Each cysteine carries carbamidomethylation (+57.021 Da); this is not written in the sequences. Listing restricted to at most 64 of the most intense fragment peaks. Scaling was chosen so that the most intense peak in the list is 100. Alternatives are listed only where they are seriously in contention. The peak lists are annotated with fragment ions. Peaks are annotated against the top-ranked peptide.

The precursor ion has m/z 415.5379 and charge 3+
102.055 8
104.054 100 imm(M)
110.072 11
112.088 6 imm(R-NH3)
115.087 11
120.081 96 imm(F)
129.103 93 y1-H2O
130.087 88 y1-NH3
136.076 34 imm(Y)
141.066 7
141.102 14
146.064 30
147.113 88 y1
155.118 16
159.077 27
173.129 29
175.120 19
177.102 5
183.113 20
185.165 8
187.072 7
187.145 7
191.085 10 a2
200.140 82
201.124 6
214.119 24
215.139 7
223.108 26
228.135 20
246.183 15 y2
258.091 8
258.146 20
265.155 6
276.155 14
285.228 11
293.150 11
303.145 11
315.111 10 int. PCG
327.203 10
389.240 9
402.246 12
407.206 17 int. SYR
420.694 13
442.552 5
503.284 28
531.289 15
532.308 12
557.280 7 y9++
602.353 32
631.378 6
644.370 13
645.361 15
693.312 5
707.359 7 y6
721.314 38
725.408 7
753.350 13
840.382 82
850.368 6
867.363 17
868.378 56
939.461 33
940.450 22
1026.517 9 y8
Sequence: MSYRPCGFVK (98%)
Mods: only the fixed ones
Mass error: +6.2 ppm
Explained intensity: 39%
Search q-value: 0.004
Neutral mass: 1243.592 Da
Order not fixed by the main ion series: Y3-R4, P5-F8

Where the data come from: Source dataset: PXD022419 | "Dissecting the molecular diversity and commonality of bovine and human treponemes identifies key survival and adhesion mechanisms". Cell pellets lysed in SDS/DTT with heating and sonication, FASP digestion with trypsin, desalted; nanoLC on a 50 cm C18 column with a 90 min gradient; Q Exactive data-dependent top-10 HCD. Recorded for this sample: material: cell pellet. Cleavage enzyme: trypsin. Spectrometer: Q Exactive.